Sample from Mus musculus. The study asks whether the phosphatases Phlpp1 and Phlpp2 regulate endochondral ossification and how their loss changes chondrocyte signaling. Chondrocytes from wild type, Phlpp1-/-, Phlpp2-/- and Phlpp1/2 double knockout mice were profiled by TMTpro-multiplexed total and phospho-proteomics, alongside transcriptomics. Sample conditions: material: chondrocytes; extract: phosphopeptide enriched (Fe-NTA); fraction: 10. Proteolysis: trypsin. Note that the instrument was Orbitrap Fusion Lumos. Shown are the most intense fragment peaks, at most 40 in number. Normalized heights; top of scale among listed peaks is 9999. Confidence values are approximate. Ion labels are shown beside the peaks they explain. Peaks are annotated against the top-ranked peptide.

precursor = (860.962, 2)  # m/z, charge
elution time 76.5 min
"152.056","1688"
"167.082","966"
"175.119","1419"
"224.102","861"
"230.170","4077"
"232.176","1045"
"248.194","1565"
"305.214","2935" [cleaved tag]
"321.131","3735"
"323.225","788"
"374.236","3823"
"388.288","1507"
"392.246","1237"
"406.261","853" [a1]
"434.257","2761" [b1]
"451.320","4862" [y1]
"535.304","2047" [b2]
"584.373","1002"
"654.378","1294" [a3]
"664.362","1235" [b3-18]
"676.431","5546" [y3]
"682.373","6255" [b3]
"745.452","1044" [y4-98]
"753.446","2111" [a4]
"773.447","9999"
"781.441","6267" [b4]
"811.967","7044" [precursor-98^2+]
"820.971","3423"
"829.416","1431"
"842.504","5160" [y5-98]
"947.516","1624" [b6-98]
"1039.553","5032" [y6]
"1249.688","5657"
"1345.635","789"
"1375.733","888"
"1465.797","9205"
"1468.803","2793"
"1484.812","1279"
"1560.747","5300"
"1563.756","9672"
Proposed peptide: [TMTpro]-ETFVPS[Phospho]PQK[TMTpro]
Estimated probability: 99%
Formula: C63[13C]14H124N13[15N]4O24P
Share of listed intensity explained: 43%
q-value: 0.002
From protein: CASP8-associated protein 2 (Casp8ap2, Q9WUF3)
Location: 793-801
Taxon: Mus musculus
Measured neutral mass: 1719.909 Da